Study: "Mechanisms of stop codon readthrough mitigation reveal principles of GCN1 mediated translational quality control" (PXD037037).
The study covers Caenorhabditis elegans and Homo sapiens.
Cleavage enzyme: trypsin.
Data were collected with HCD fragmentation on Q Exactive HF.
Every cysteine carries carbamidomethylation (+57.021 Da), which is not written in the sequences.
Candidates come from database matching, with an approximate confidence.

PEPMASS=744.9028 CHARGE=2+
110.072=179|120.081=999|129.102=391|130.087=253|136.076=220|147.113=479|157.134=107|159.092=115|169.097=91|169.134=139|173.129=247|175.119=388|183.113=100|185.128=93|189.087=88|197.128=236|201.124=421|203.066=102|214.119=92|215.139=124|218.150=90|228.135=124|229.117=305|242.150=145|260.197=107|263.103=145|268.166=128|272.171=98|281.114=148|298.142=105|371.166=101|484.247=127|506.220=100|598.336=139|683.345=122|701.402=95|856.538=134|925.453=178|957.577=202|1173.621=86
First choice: LSDSETINQQLIK - 0.90
PTMs: none
Chemical formula: C63H109N17O24
Theoretical neutral mass: 1487.7831 Da
Explained intensity: 32%
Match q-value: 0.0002
Neutral mass: 1487.791 Da
Annotation:
mz,ion
129.10,y(1)-H2O
130.09,y(1)-NH3
147.11,y(1)
173.13,a(2)
183.11,b(2)-H2O
201.12,b(2)
260.20,y(2)
298.14,b(3)-H2O
371.17,int. NQQ
957.58,y(8)